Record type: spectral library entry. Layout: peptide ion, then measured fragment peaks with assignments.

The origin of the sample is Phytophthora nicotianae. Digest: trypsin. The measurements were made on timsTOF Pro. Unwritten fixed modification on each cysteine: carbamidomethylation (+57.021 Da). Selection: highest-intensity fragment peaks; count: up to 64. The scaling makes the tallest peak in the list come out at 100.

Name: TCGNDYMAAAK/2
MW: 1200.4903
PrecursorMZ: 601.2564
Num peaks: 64
218.146 2 y2+
227.049 2
234.089 2 a2+
262.087 8 b2+
313.110 2
319.107 2 b3+
360.225 8 y4+
433.155 1 b4+
491.263 9 y5+
496.256 2
513.139 2
524.186 2 int NDYM
528.190 1
530.162 2 b5-H2O+
541.719 2 y10-H2O++
548.183 4 b5+
568.307 1
592.262 7
595.244 2
603.002 1
631.351 2
652.237 2
654.330 9 y6+
666.222 3
678.256 2
683.244 1 a6+
694.215 3 b6-NH3+
706.248 3
707.241 1
711.241 1 b6+
723.279 1
741.253 2
767.271 2
769.355 18 y7+
785.417 1
794.329 1
805.417 3
842.283 4 b7+
854.421 6
866.375 2 y8-NH3+
883.400 16 y8+
886.317 1
896.297 3 b8-NH3+
898.284 2
913.325 3 b8+
917.322 1
922.411 2 y9-H2O+
923.398 4 y9-NH3+
927.451 1
940.422 100 y9+
943.492 3
951.382 1
961.505 3
984.359 2 b9+
1066.392 2
1083.377 10
1100.448 47 y10+
1110.441 2
1123.437 3
1140.453 4
1149.455 3
1166.436 5
1184.490 24
1201.504 96 p+
Conf.: confident

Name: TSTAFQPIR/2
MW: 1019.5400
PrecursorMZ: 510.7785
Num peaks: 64
254.117 3
276.137 4 int FQ
330.696 2 y5++
340.168 2
361.171 2 b4+
371.178 3
383.706 2
385.257 29 y3+
391.119 2
451.760 2
454.756 3
455.191 3
470.588 2
472.225 2
474.776 2
479.764 2
480.262 5
495.314 3
496.299 10
499.242 2
502.260 2 p-NH3++
513.315 27 y4+
518.309 2
531.754 2
535.246 2
560.301 2
573.298 4
618.294 3 b6-H2O+
637.309 2
640.348 2
643.375 6
646.363 3
651.290 2
657.279 3
659.331 2
660.388 100 y5+
663.320 2
685.334 3
714.408 3
731.428 75 y6+
734.196 2
744.196 2
750.394 2
758.430 2
777.382 2
780.239 2
789.436 5
791.418 10
794.403 2
800.477 2
814.456 8 y7-H2O+
832.472 92 y7+
842.457 3
890.314 3
893.518 3
895.422 2
902.528 4
907.438 2
919.499 19 y8+
976.476 2
978.489 2
984.504 15
1020.560 15
1022.459 4
Conf.: confident

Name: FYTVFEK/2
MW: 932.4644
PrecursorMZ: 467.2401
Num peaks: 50
119.207 1
258.144 2 y2-H2O+
276.156 2 y2+
283.149 9 a2+
318.172 1
346.180 3
347.194 1
394.167 1
395.656 1
399.198 2
412.187 2 b3+
413.815 2
423.226 10 y3+
425.226 1
447.224 1
465.250 1
477.237 3 int TVFE
483.261 3 a4+
487.254 1
511.255 2 b4+
517.279 1
522.295 11 y4+
529.305 1
541.216 2
568.350 1
570.293 4
579.315 2
605.337 4 y5-H2O+
622.286 4
623.342 100 y5+
623.529 1
633.333 2
640.304 4
658.303 2
681.423 1
684.326 1
693.379 1
695.313 1
707.389 2
724.371 1
731.375 1
734.416 1
742.368 4
753.374 2
762.422 1
768.391 16 y6-H2O+
786.406 58 y6+
915.455 6
916.496 2
933.437 2
Conf.: confident